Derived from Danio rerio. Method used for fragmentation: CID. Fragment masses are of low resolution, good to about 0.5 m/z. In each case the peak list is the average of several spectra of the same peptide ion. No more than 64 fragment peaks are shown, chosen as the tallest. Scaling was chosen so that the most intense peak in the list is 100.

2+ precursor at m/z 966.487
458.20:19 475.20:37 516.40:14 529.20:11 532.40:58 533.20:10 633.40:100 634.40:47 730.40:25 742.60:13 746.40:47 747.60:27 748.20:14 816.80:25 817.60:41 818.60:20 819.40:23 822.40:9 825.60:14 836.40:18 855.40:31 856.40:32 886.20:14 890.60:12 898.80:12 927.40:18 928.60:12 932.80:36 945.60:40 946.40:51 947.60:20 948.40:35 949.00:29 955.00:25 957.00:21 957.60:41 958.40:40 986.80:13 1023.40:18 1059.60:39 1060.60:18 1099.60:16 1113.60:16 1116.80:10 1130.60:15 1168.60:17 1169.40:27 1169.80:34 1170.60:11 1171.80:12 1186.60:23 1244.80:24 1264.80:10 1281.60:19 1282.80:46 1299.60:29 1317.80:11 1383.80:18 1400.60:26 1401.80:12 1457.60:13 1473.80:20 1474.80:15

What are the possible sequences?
{"ETDITQNALEALTGSNVR": "99%"}

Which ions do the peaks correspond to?
y4-NH3 at 458.20, y4 at 475.20, y5 at 532.40, y6 at 633.40, y6 iso1 at 634.40, y7 at 746.40, y7 iso1 at 747.60, y8 at 817.60, y8 iso1 at 818.60, b8-H2O at 855.40, b8-NH3 at 856.40, y9 at 946.40, y9 iso1 at 947.60, parent-H2O++ at 957.60, y10 at 1059.60, y10 iso1 at 1060.60, y11-NH3 at 1113.60, y11 at 1130.60, b11-H2O at 1168.60, b11 at 1186.60, y12 at 1244.80, b12-H2O at 1281.60, b12 at 1299.60, b13 at 1400.60, b14 at 1457.60, y14 at 1473.80, y14 iso1 at 1474.80